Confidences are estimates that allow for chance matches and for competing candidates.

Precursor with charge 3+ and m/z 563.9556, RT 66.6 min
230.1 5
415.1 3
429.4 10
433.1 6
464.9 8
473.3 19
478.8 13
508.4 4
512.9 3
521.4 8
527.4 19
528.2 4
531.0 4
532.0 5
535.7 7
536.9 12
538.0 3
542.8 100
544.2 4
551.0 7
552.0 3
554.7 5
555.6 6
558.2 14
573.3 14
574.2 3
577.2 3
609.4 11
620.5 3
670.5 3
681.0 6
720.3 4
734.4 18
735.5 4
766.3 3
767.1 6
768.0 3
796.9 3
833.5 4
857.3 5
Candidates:
  [+229.1629]-MPDM[+15.9949]HVNM[+15.9949]PK[+229.1629] (60%)
  [+229.1629]-M[+15.9949]PDMHVNM[+15.9949]PK[+229.1629] (35%)
The site of the modification is ambiguous.
Protein's organism: Homo sapiens
Fragment assignments under the best match: b5++ = 429.4, y2+ = 473.3, b6++ = 478.8, b7++ = 535.7, prec-H2O+++ = 558.2, b3+ = 573.3, b3+ isotope = 574.2, b8++ = 609.4, y3+ = 620.5, b4+ = 720.3, y4+ = 734.4, y4+ isotope = 735.5, y5+ = 833.5, b5+ = 857.3

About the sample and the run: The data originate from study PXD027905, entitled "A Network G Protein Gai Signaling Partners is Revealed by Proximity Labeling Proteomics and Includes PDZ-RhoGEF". Biological source: Homo sapiens. Proteolysis was carried out with trypsin. Instrument: Orbitrap Fusion (fragmentation by CID). Fragments were measured at unit resolution, so match them within 0.5 m/z.